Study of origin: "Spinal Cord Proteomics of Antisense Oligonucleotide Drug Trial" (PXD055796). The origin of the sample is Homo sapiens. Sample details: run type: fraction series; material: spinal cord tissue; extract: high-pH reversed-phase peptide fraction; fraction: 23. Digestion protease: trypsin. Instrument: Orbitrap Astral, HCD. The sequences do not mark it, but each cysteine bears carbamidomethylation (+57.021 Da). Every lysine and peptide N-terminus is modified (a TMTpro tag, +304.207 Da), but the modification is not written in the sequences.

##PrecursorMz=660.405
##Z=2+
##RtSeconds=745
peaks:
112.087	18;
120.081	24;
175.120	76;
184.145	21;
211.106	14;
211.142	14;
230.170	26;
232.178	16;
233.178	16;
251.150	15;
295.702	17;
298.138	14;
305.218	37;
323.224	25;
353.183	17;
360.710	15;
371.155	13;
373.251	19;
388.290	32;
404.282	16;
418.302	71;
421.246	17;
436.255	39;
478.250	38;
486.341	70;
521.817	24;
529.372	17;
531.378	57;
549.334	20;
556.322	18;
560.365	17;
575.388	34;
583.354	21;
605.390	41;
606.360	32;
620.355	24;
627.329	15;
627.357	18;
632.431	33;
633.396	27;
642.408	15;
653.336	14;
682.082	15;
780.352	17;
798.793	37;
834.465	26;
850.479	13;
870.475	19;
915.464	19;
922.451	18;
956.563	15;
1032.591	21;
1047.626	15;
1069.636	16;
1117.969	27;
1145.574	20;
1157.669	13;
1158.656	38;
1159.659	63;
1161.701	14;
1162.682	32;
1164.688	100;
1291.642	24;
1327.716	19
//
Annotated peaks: 175.12 -> y1 +R, 373.25 -> y3 +VV, 486.34 -> y4 +L, 436.26 -> b1 +M, 549.33 -> b2 +L, 606.36 -> b3 +G, 834.47 -> b5 +LD, 583.35 -> y5-18, 112.09 -> imm R-17
Possible identities: {"MLGLDLVVR": "very high"}
Mods: only the fixed ones | Formula: C53[13C]7H107N13[15N]2O15S | Monoisotopic mass: 1318.7967 Da | Explained intensity: 19% | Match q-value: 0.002 | From protein: Dedicator of cytokinesis protein 5 (DOCK5, Q9H7D0) | Protein positions: 158-166 | Protein's organism: Homo sapiens | Residues the ladder does not order: L4-D5